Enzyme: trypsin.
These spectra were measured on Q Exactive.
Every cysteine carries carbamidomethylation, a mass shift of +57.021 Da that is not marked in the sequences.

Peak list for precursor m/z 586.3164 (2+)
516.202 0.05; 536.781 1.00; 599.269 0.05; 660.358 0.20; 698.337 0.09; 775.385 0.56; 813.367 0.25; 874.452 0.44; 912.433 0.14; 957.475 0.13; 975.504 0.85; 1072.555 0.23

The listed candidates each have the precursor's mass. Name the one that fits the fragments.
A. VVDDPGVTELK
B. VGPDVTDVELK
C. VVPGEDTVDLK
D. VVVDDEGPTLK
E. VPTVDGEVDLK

The answer is E.

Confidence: firm, 99%
Ions assigned: 660.36: y6, 775.39: y7, 874.45: y8, 975.50: y9, 1072.56: y10, 536.78: y10^2+, 698.34: b7, 912.43: b9, 599.27: internal PTVDGE